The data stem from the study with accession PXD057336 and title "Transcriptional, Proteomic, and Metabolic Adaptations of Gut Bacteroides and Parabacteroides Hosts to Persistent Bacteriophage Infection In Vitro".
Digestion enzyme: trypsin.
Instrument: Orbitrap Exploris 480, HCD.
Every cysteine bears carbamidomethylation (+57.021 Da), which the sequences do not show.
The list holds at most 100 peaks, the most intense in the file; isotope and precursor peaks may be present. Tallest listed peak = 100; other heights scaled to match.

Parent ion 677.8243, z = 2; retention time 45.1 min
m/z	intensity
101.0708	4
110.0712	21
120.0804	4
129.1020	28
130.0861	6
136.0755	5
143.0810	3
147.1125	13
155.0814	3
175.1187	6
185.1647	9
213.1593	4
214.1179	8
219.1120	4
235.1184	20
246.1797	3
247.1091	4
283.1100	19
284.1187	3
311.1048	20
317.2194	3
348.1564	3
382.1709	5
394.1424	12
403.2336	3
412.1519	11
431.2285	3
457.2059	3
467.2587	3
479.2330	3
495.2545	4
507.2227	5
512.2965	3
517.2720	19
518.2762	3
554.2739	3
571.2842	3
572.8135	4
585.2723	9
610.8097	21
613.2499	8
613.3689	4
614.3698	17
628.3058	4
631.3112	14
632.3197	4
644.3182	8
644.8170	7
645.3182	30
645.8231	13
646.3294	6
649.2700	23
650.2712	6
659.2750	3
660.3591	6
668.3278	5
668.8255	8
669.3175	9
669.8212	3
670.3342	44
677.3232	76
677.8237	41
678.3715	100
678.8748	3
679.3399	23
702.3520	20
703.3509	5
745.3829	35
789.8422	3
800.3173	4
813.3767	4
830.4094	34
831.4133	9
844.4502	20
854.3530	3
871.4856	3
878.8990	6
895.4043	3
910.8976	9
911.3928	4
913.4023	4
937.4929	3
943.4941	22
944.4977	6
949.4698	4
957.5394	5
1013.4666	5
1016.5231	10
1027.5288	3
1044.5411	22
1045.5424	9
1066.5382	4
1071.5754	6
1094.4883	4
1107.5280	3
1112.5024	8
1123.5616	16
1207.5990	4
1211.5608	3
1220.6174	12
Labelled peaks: 677.8237 [p++]; 830.4094 [y8]; 1044.5411 [y10]; 943.4941 [y9]; 702.3520 [y7]; 311.1048 [b2]; 283.1100 [a2]; 517.2720 [y5]; 631.3112 [y6]; 645.8231 [p-CH4SO++]; 394.1424 [b3-H2O]; 412.1519 [b3]; 1045.5424 [y10 13C]; 831.4133 [y8 13C]; 944.4977 [y9 13C]; 646.3294 [p-CH4SO++ 13C]; 175.1187 [y1]; 507.2227 [b4-H2O]; 703.3509 [y7 13C]; 136.0755 [Imm-Y]; 813.3767 [y8-NH3]; 1207.5990 [y11]; 101.0708 [Imm-Q]; 247.1091 [b2-CH4SO]; 632.3197 [y6 13C]; 348.1564 [b3-CH4SO]; 518.2762 [y5 13C]
Assignment: M[Oxidation]YTIQANPSGTR [confident]
Mods: oxidation on M1
Monoisotopic mass: 1353.6347 Da
Error: -0.5 ppm
Matched intensity: 30%
Bonds covered: 8 of 11
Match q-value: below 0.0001
Neutral mass: 1353.634 Da